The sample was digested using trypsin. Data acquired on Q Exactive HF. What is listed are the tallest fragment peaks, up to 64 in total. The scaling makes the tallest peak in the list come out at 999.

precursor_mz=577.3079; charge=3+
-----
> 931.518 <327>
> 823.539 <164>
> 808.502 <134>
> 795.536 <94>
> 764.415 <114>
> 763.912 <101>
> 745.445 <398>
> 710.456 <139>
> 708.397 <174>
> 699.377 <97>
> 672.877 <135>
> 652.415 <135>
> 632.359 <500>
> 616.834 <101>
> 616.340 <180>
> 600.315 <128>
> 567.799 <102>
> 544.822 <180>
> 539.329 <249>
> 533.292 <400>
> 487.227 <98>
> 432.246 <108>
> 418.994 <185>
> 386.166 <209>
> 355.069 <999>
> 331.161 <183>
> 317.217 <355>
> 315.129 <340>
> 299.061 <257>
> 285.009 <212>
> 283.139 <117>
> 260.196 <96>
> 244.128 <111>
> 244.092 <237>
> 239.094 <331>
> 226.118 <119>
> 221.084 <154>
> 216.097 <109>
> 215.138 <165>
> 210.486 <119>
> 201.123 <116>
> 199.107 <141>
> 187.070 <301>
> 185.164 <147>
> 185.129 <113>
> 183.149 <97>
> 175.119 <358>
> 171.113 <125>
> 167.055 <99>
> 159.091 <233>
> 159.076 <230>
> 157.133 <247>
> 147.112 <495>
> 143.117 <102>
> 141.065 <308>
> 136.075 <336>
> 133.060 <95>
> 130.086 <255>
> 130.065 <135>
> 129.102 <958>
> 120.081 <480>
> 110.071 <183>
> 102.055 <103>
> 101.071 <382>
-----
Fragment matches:
| m/z | ion |
|---|---|
| 147.112 | y1 |
| 260.196 | y2 |
| 317.217 | y3 |
| 432.246 | y4 |
| 533.292 | y5 |
| 632.359 | y6 |
| 745.445 | y7 |
| 931.518 | y8 |
| 616.340 | y11^2 |
| 672.877 | y12^2 |
| 708.397 | y13^2 |
| 187.070 | b2 |
| 315.129 | b3 |
| 386.166 | b4 |
| 129.102 | y1-H2O |
| 130.086 | y1-NH3 |
| 763.912 | y14-NH3^2 |
| 159.076 | a2 |
| 487.227 | internal GDKW |
| 101.071 | imm(Q) |
| 159.091 | imm(W) |
| 764.415 | y14-NH3^2 13C |
Top candidate: ADQAIGDKWLVTDGLK (99%)
PTMs: none | Chemical formula: C77H124N20O25 | Monoisotopic mass: 1728.9046 Da | Cleavages seen: 12 of 15 | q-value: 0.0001 | Neutral mass: 1728.902 Da | Residues whose order the peaks leave open: A1-D2, G6-K8